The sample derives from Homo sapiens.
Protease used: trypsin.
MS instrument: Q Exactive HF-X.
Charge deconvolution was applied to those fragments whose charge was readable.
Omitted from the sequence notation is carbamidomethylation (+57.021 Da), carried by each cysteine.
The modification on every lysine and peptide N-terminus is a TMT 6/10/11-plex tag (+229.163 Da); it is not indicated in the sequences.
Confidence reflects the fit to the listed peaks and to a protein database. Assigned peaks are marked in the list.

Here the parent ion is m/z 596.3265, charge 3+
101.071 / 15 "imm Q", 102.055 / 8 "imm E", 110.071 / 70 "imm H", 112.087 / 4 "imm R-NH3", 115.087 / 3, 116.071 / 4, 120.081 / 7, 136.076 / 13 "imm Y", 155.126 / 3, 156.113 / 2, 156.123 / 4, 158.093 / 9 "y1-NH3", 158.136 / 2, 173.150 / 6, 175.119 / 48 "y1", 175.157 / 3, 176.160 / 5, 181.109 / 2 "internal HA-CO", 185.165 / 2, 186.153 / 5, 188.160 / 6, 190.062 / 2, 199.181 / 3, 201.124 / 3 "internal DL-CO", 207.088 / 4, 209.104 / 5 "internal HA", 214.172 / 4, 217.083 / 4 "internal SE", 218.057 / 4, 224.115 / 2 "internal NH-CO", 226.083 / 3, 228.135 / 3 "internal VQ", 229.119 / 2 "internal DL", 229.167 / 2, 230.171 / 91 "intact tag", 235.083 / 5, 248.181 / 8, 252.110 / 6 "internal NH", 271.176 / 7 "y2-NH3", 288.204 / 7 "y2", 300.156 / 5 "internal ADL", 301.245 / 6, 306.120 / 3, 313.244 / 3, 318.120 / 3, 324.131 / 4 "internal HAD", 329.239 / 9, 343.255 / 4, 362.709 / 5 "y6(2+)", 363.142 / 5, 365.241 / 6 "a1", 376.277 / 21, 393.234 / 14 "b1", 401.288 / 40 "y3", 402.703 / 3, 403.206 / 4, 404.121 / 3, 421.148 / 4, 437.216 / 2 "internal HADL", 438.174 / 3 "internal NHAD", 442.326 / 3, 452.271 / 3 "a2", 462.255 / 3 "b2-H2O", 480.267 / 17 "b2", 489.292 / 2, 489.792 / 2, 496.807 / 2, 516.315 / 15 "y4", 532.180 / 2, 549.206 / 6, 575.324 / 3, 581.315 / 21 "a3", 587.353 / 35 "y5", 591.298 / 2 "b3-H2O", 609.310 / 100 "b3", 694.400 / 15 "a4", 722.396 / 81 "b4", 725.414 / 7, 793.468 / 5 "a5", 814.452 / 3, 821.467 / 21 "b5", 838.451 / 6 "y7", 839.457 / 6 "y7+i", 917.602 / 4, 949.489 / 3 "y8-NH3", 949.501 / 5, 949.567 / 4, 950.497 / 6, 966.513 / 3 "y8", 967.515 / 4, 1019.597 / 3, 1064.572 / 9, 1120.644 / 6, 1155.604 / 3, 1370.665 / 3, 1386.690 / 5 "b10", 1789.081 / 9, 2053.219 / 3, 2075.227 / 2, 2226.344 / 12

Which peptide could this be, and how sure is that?
YSELVQNHADLLR - 99%

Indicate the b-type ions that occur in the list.
b1, b2, b3, b4, b5 and b10.

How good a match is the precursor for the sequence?
The m/z should be 596.3265 in theory, so the error is 0.0 ppm.

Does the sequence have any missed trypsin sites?
No.